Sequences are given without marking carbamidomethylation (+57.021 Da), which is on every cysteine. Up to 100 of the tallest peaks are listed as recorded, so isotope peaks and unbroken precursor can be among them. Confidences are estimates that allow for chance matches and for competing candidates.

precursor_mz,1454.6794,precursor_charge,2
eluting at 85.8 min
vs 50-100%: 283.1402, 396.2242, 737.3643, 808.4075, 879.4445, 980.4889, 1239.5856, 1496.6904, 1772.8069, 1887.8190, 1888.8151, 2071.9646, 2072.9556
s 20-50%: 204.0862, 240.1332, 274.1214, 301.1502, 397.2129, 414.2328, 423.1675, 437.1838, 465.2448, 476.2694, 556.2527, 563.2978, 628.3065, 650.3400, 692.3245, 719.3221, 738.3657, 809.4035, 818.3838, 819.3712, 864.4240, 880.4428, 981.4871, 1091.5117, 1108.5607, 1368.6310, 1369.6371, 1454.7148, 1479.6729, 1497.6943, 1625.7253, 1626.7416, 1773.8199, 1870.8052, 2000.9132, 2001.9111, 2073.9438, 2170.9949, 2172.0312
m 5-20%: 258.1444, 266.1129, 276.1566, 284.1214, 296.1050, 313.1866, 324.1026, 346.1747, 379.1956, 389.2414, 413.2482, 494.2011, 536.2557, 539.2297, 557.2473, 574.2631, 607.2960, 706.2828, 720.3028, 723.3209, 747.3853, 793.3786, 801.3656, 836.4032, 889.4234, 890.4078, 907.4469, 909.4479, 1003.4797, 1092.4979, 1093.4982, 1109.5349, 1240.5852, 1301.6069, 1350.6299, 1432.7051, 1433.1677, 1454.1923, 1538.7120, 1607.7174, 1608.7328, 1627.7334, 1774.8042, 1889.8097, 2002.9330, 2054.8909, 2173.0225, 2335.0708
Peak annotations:
276.1566 → y2+ +EK
389.2414 → y3+ +L
476.2694 → y4+ +S
563.2978 → y5+ +S
650.3400 → y6+ +S
737.3643 → y7+ +S
808.4075 → y8+ +A
879.4445 → y9+ +A
980.4889 → y10+ +T
258.1444 → b2+ +EK
793.3786 → b6+
864.4240 → b7+ +A
1239.5856 → b10+ +LDF
1368.6310 → b11+ +E
1496.6904 → b12+ +Q
1625.7253 → b13+ +E
1772.8069 → b14+ +M[Oxidation]
2172.0312 → b18+
240.1332 → b2-H2O+
1350.6299 → b11-H2O+
1479.6729 → b12-NH3+
1607.7174 → b13-H2O+
274.1214 → int. LC
296.1050 → int. CY-CO
324.1026 → int. CY
423.1675 → int. CYV
437.1838 → int. LCY
536.2557 → int. LCYV
738.3657 → y7+ iso1
809.4035 → y8+ iso1
880.4428 → y9+ iso1
981.4871 → y10+ iso1
1240.5852 → b10+ iso1
1369.6371 → b11+ iso1
1497.6943 → b12+ iso1
1608.7328 → b13-H2O+ iso1
1626.7416 → b13+ iso1
1627.7334 → b13+ iso2
1773.8199 → b14+ iso1
2173.0225 → b18+ iso1
Top candidate: EKLCYVALDFEQEM[Oxidation]RTAASSSSLEK - highly likely, 90%
PTMs: oxidation on M14; Chemical formula: C123H198N32O45S2; Explained intensity: 48%; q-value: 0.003; From protein: Actin (DPMN_090914, A0A9D4L0N4); Organism: Dreissena polymorpha

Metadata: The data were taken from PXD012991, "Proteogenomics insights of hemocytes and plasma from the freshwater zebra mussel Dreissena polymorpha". Taxonomy: Dreissena polymorpha. Protein cleavage by trypsin. Acquisition instrument: Q Exactive.